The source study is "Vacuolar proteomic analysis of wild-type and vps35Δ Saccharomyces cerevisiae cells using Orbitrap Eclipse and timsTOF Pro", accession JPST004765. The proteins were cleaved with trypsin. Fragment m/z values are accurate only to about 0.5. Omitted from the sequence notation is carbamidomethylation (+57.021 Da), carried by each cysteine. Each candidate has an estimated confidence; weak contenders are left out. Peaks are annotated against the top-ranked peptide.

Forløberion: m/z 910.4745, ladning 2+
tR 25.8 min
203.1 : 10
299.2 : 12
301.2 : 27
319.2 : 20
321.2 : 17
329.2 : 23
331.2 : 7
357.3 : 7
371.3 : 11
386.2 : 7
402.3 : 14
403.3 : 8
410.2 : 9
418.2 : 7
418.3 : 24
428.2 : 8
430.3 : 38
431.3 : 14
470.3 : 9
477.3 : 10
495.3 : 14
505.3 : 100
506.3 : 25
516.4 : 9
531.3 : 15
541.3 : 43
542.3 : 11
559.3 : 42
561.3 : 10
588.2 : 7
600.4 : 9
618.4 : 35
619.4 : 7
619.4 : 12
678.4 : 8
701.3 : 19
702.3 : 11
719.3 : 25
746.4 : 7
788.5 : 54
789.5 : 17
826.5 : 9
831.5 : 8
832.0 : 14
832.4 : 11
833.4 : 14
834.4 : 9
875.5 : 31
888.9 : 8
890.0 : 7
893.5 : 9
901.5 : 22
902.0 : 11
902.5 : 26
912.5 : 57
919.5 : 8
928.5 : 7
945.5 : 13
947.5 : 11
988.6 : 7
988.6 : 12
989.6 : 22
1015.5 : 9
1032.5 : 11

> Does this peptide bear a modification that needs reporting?
Modifications to report: none.

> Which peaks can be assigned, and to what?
[(301.2, "a(4) or y(3)-H2O"), (319.2, "y(3)"), (329.2, "b(4)"), (402.3, "a(5)"), (418.3, "y(4)"), (430.3, "b(5)"), (431.3, "b(5) 13C"), (505.3, "y(5)"), (506.3, "y(5) 13C"), (531.3, "a(6)"), (541.3, "b(6)-H2O"), (542.3, "b(6)-H2O 13C"), (559.3, "b(6)"), (600.4, "y(6)-H2O"), (618.4, "y(6)"), (619.4, "y(6) 13C"), (701.3, "b(7)-H2O"), (702.3, "b(7)-H2O 13C"), (719.3, "b(7)"), (746.4, "y(14)++"), (788.5, "y(8)"), (789.5, "y(8) 13C"), (831.5, "y(16)++"), (832.4, "b(8)"), (875.5, "y(9)"), (901.5, "prec-H2O++"), (928.5, "b(9)-NH3"), (945.5, "b(9)"), (988.6, "y(10)"), (1032.5, "b(10)")]

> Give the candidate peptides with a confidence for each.
GTGITECILSGLLSVDGK, 0.99